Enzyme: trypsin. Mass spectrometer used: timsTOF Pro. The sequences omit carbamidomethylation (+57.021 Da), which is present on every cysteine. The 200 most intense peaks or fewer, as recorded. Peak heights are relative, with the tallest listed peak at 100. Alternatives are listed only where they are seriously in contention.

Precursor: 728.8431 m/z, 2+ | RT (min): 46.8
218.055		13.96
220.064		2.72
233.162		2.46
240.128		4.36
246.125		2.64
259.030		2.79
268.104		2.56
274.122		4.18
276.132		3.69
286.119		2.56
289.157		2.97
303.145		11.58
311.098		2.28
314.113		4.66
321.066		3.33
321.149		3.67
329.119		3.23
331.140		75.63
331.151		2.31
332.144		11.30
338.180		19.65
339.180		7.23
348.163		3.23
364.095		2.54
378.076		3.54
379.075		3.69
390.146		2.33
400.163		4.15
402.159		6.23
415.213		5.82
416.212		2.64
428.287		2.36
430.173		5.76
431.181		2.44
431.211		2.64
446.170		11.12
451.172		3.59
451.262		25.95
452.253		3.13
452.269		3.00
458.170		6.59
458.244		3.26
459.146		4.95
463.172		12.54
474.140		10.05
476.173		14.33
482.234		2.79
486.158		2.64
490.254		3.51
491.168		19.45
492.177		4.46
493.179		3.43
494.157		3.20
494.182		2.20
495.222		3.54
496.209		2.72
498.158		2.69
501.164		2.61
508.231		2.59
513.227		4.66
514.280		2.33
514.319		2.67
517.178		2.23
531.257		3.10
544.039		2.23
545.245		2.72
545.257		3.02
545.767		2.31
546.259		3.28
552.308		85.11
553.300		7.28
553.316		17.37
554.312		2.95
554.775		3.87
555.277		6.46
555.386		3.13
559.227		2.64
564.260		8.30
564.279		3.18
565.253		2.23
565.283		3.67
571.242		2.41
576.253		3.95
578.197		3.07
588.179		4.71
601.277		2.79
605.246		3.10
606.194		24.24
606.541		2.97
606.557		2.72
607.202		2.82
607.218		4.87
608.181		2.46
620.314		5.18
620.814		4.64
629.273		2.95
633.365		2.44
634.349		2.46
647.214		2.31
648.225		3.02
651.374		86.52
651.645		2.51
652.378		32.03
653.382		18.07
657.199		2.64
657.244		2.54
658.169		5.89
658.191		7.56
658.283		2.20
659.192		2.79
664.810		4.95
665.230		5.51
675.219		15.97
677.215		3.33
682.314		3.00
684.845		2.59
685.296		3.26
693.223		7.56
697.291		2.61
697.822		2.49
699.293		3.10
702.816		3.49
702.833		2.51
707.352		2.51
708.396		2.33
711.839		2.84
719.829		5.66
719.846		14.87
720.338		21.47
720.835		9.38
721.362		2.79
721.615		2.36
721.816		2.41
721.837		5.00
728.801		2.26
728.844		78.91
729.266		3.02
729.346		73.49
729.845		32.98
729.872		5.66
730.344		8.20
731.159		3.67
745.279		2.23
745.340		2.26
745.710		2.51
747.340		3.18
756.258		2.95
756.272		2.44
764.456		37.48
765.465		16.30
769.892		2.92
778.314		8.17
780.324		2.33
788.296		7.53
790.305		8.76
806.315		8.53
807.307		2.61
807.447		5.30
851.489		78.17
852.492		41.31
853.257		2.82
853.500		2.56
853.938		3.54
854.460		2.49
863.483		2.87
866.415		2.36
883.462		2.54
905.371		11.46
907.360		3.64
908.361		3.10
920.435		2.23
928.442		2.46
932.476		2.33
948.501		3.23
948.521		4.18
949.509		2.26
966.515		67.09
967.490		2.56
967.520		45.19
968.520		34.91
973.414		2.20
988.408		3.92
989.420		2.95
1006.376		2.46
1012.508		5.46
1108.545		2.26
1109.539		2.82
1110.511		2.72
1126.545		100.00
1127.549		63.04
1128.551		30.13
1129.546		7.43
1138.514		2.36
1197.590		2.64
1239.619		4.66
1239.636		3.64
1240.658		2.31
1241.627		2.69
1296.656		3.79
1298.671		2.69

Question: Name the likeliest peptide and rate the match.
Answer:
- CGLCDSIVTIYR | 99%

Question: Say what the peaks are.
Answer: 218.055 -> b2, 303.145 -> a3, 321.149 -> y2-NH3, 331.140 -> b3, 332.144 -> b3 iso1, 338.180 -> y2, 339.180 -> y2 iso1, 415.213 -> int(DSIV), 451.262 -> y3, 452.269 -> y3 iso1, 463.172 -> a4, 476.173 -> int(LCDS), 491.168 -> b4, 552.308 -> y4, 553.316 -> y4 iso1, 554.775 -> y9-H2O++, 578.197 -> a5, 588.179 -> b5-H2O, 606.194 -> b5, 607.202 -> b5 iso1, 620.314 -> y10++, 620.814 -> y10++ iso1, 633.365 -> y5-H2O, 634.349 -> y5-NH3, 651.374 -> y5, 652.378 -> y5 iso1, 653.382 -> y5 iso2, 665.230 -> a6, 675.219 -> b6-H2O, 693.223 -> b6, 719.846 -> prec-H2O++, 720.338 -> prec-NH3++, 720.835 -> prec-NH3++ iso1, 728.844 -> prec++, 729.346 -> prec++ iso1, 729.845 -> prec++ iso2, 730.344 -> prec++ iso3, 764.456 -> y6, 765.465 -> y6 iso1, 778.314 -> a7, 788.296 -> b7-H2O, 806.315 -> b7, 851.489 -> y7, 852.492 -> y7 iso1, 853.500 -> y7 iso2, 905.371 -> b8, 948.501 -> y8-H2O, 949.509 -> y8-H2O iso1, 966.515 -> y8, 967.520 -> y8 iso1, 968.520 -> y8 iso2, 988.408 -> b9-H2O, 989.420 -> b9-H2O iso1, 1108.545 -> y9-H2O, 1126.545 -> y9, 1127.549 -> y9 iso1, 1128.551 -> y9 iso2, 1129.546 -> y9 iso3, 1239.636 -> y10, 1296.656 -> y11

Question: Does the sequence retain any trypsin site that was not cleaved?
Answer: None.

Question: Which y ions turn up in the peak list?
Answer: y2, y3, y4, y5, y6, y7, y8, y9, y10 and y11.

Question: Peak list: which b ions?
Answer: b2, b3, b4, b5, b6, b7 and b8.